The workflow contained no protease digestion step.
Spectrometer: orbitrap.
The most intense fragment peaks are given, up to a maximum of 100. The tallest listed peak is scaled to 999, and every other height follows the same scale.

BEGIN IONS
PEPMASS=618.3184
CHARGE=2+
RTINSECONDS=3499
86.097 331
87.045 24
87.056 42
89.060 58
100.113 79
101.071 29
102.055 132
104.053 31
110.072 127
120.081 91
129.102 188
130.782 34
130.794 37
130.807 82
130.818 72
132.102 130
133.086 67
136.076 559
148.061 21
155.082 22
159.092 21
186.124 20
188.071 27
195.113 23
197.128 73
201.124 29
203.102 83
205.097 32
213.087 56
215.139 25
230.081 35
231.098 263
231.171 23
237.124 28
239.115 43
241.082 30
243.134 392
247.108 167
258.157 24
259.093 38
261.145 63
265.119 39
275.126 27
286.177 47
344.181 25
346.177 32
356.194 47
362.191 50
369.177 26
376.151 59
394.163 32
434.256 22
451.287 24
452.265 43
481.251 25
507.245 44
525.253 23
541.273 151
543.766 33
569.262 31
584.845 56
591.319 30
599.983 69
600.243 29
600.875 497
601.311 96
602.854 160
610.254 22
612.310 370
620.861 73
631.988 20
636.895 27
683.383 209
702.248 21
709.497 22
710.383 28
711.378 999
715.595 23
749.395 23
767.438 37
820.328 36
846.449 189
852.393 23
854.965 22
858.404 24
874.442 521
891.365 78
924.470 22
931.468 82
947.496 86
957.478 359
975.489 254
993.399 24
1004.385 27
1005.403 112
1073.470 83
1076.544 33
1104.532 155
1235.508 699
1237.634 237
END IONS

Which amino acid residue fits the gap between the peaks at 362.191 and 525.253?
The two peaks differ by 163.062; this matches tyrosine (Y), residue mass 163.063.

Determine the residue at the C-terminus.
L/I = leucine or isoleucine.

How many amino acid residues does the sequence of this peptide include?
11 amino acid residues.

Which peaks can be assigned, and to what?
| m/z | ion |
|---|---|
| 132.102 | y1 +L |
| 261.145 | y2 +E |
| 362.191 | y3 +T |
| 525.253 | y4 +Y |
| 258.157 | b2 +TR |
| 541.273 | b5 +APD |
| 612.310 | b6 +A |
| 711.378 | b7 +V |
| 356.194 | b7++ |
| 874.442 | b8 +Y |
| 975.489 | b9 +T |
| 1104.532 | b10 +E |
| 243.134 | y2-H2O |
| 344.181 | y3-H2O |
| 507.245 | y4-H2O |
| 957.478 | b9-H2O |
| 543.766 | b10-H2O++ |
| 683.383 | a7 |
| 846.449 | a8 |
| 947.496 | a9 |
| 1076.544 | a10 |
| 203.102 | int TE-CO |
| 213.087 | int PD |
| 231.098 | int TE |
| 237.124 | int YT-CO |
| 247.108 | int YT-H2O |
| 265.119 | int YT |
| 376.151 | int YTE-H2O |
| 394.163 | int YTE |
| 86.097 | immonium L/I |
| 102.055 | immonium E |
| 136.076 | immonium Y |

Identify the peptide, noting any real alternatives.
TRAPDAVYTEL
Probability correct: 0.99

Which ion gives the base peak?
m/z 711.378 = b7; the first 7 residues (TRAPDAV), charge 1+.

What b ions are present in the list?
b2, b5, b6, b7, b8, b9 and b10.

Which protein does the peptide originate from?
FXYD domain-containing ion transport regulator 5 (FXYD5, Q96DB9), residues 44 to 54.

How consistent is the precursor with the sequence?
The calculated m/z comes out at 618.3170, for an error of +2.3 ppm.